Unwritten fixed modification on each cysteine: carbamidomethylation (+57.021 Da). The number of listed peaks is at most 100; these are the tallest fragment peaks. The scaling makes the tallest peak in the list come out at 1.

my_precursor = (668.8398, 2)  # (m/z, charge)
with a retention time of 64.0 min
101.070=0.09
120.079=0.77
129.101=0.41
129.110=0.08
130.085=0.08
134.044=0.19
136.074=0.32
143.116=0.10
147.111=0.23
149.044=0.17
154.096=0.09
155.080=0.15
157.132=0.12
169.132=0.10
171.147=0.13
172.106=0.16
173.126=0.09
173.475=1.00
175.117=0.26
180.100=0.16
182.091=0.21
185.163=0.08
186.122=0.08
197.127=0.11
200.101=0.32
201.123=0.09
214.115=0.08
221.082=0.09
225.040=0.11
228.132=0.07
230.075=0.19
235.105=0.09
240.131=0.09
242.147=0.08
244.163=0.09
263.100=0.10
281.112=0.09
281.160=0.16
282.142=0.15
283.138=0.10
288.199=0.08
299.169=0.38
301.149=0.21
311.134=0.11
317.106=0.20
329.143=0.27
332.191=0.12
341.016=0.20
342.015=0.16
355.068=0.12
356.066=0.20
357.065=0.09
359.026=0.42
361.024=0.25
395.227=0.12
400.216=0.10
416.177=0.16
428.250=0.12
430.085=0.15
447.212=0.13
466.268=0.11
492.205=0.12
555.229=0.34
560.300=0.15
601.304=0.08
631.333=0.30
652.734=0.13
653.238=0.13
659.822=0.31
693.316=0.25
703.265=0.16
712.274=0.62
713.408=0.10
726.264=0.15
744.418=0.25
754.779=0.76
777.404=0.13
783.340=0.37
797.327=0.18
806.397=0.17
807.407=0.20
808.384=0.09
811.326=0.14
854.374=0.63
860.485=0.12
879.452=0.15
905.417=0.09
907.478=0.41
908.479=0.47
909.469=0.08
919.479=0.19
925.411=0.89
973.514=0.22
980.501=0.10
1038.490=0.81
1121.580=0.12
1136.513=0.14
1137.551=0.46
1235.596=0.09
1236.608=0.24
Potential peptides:
- QAVLAALDCGYR - high
Modifications: only the fixed ones
Calculated mass: 1335.6605 Da
Error: +3.4 ppm
Intensity explained: 28%
Backbone bonds with an ion: 7 of 11
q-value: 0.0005
Precursor neutral mass: 1335.665 Da
Order not fixed by the main ion series: Q1-A2, L7-D8, C9-Y11
Ions assigned:
y8: 925.411
y9: 1038.490
y7: 854.374
y10: 1137.551
b3: 299.169
y6: 783.340
y4: 555.229
b2: 200.101
imm Y: 136.074
precursor-H2O^2: 659.822
y1: 175.117
b2-H2O: 182.091
a2: 172.106
b3-H2O: 281.160
b3-NH3: 282.142
b4-NH3: 395.227
a1: 101.070

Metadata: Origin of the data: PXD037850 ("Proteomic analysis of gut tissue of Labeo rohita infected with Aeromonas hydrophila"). The sample material stems from Labeo rohita. Sample details: material: intestine tissue; treatment: vehicle (PBS injection); time: 48 hours post infection. Protease used: trypsin. MS instrument: Orbitrap Fusion | fragmentation: HCD.